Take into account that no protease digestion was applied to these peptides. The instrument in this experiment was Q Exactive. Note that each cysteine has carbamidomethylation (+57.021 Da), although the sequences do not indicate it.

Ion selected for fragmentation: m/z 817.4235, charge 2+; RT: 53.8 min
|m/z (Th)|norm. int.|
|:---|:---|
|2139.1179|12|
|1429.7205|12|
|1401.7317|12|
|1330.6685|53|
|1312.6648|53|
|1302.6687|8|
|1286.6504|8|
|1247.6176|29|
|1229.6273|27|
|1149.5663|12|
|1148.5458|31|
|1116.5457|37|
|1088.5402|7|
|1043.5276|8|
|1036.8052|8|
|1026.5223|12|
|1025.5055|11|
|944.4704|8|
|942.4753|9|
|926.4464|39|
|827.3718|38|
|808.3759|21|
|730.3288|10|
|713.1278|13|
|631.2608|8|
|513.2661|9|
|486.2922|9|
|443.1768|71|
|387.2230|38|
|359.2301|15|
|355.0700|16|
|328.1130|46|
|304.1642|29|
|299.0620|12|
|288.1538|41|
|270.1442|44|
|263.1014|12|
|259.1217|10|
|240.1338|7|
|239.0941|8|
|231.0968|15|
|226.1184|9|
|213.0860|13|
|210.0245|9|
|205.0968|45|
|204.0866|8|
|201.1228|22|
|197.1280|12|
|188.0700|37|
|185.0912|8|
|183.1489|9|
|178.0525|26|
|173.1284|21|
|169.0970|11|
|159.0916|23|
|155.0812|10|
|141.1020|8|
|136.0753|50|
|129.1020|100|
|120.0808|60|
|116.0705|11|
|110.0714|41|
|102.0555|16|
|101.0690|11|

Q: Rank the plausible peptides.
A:
1. SSLVVGQRCEITVW [almost certain]

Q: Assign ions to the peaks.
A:
m/z 101.0690: imm. Q
m/z 102.0555: imm. E
m/z 159.0916: imm. W
m/z 205.0968: y1
m/z 270.1442: b3-18
m/z 288.1538: b3
m/z 304.1642: y2
m/z 359.2301: a4
m/z 387.2230: b4
m/z 486.2922: b5
m/z 1116.5457: b10
m/z 1148.5458: y9
m/z 1229.6273: b11
m/z 1247.6176: y10
m/z 1312.6648: b12-18
m/z 1330.6685: b12

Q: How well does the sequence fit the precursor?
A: Calc. m/z 817.4220, error +1.9 ppm.

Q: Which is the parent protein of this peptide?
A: Syncollin (Sycn, Q8VCK7), residues 78 to 91.